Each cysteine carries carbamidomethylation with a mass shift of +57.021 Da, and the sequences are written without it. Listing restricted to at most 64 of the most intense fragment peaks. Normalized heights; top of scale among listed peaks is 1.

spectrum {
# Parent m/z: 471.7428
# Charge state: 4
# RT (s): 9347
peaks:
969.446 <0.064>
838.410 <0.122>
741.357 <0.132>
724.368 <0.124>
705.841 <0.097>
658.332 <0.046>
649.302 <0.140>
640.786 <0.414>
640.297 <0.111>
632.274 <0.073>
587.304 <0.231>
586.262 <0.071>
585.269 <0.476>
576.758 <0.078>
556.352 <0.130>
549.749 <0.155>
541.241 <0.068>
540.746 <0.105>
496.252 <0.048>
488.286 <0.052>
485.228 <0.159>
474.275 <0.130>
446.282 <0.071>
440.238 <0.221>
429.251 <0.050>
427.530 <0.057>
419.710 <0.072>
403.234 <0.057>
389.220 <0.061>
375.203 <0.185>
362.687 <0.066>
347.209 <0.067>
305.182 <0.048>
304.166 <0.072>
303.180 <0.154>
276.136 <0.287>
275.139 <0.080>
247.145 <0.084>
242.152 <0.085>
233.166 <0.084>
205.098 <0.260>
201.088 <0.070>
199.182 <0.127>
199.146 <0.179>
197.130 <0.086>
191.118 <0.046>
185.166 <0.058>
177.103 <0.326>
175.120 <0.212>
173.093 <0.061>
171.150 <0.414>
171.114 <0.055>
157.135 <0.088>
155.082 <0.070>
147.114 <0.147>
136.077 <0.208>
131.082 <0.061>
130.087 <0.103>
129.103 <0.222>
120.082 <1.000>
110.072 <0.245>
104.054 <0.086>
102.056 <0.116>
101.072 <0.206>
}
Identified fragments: 175.12: y1 | 303.18: y2 | 440.24: y3 | 587.30: y4 | 724.37: y5 | 362.69: y5++ | 838.41: y6 | 419.71: y6++ | 969.45: y7 | 485.23: y7++ | 549.75: y8++ | 585.27: y9++ | 649.30: y10++ | 705.84: y11++ | 741.36: y12++ | 199.15: b2 | 403.23: b4 | 474.28: b5 | 540.75: y8-H2O++ | 541.24: y8-NH3++ | 576.76: y9-NH3++ | 640.30: y10-H2O++ | 640.79: y10-NH3++ | 171.15: a2 | 173.09: int(AE-CO) | 177.10: int(GF-CO) | 201.09: int(AE) | 205.10: int(GF) | 242.15: int(LQ) | 276.14: int(GFA) | 304.17: int(VGF) | 375.20: int(VGFA) | 389.22: int(GFAL) | 101.07: imm(Q) | 102.06: imm(E) | 104.05: imm(M) | 110.07: imm(H) | 120.08: imm(F)
Top hit: VVGFALQAEMNHFHQR (99%)
Molecular formula: C84H126N26O22S; Monoisotopic mass: 1882.9261 Da; Precursor error: +8.5 ppm; Bonds covered: 13 of 15; Organism: Homo sapiens; Neutral mass: 1882.942 Da; Order not shown by the fragments: G3-F4

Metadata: Species sampled: Homo sapiens. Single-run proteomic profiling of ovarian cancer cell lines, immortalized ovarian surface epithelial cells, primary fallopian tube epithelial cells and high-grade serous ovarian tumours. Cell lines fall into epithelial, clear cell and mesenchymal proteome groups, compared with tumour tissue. The proteins underwent trypsin digestion. The experiment used HCD for fragmentation.